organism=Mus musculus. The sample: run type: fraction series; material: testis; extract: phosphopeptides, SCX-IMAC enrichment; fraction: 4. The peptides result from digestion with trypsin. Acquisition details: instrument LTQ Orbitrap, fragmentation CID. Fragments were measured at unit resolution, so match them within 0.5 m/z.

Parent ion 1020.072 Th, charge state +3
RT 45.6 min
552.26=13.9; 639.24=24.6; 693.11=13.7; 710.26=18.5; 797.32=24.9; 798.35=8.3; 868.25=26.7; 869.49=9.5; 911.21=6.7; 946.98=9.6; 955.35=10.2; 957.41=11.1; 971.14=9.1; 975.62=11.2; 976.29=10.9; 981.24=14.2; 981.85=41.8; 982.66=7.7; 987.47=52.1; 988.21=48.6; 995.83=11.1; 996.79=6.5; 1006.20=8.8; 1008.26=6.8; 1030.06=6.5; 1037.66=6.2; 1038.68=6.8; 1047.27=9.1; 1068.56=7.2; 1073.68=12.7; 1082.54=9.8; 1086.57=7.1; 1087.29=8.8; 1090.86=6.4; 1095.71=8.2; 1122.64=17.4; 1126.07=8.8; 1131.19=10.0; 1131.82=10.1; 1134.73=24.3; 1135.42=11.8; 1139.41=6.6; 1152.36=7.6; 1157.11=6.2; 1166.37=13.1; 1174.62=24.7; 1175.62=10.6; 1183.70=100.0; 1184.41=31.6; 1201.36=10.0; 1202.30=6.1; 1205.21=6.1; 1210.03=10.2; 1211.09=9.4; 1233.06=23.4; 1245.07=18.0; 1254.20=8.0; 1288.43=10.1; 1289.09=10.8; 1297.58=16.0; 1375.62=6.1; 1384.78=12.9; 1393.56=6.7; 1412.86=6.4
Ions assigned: y4 552.26, y9 1152.36, y22^2 1183.70, y23^2 +V 1233.06, y24^2 +E 1297.58, b17^2 868.25, b24^2 1254.20, y18-H3PO4^2 957.41, y23-H3PO4^2 1184.41, b24-H3PO4^2 1205.21, b24-H2O^2 1245.07, b6 or y13-H3PO4^2 693.11, y22-H3PO4^2 or y21^2 1134.73, b25-H3PO4^2 or y24-H2O^2 1288.43, precursor-H3PO4^3 987.47
Top hit: YSDVEVPASVTGHSFASDGDS[Phospho]GTC[Carbamidomethyl]S[Phospho]PLR
Match confidence: uncertain, 50%
Could also be: YSDVEVPASVTGHSFASDGDSGT[Phospho]C[Carbamidomethyl]S[Phospho]PLR [outside chance, 15%]; YSDVEVPASVTGHSFAS[Phospho]DGDSGTC[Carbamidomethyl]S[Phospho]PLR [outside chance, 10%]